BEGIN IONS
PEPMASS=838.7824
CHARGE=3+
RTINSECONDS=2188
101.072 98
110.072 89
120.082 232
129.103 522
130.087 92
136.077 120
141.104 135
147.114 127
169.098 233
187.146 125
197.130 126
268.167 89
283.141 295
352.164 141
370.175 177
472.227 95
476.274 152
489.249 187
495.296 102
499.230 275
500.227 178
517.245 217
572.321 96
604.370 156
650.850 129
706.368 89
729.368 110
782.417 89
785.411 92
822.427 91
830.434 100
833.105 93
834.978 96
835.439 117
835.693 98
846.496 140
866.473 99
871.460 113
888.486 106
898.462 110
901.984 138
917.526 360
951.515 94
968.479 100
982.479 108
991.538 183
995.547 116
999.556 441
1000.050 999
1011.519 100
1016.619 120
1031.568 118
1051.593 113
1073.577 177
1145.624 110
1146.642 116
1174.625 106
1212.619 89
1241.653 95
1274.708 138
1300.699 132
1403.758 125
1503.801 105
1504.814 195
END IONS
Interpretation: PANSFPVANLTEQEVAEIKSLEK (99%)
Chemical formula: C111H180N28O38
Monoisotopic mass: 2513.3013 Da
Matched intensity: 56%
Cleavages seen: 12 of 22
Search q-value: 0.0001
Protein: Uncharacterized protein (DEACI_0428, A0A8S0W6F5)
Position in protein: 2-24
Protein's organism: Acididesulfobacillus acetoxydans
Observed mass: 2513.325 Da
Residues the ladder does not order: P1-A2, P6-N9, T11-E14, E17-I18, S20-E22
Peaks accounted for: 101.072 -> immonium Q | 120.082 -> immonium F | 129.103 -> y1-H2O | 130.087 -> y1-NH3 | 141.104 -> a2 | 147.114 -> y1 | 169.098 -> b2 | 268.167 -> int. PVA | 283.141 -> b3 | 352.164 -> b4-H2O | 370.175 -> b4 | 476.274 -> y4 | 489.249 -> a5 | 495.296 -> int. PVANL | 499.230 -> b5-H2O | 517.245 -> b5 | 604.370 -> y5 | 833.105 -> p-NH3^3+ | 846.496 -> y7 | 898.462 -> b9 | 917.526 -> y8 | 999.556 -> y18^2+ | 1000.050 -> y18^2+ M+1 | 1011.519 -> b10 | 1016.619 -> y9 | 1503.801 -> y13

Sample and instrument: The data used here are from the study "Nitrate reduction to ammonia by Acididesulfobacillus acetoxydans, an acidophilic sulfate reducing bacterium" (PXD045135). Taxonomy: Acididesulfobacillus acetoxydans. Recorded for this sample: strain: DSM 29876; material: cells; medium: anoxic basal medium with glycerol and yeast extract; time: mid-exponential phase; treatment: sulfate as electron acceptor (20 mM sulfate). Peptides were produced with trypsin as the protease. The peptide ions were fragmented by HCD; the mass spectrometer was Orbitrap Exploris 480.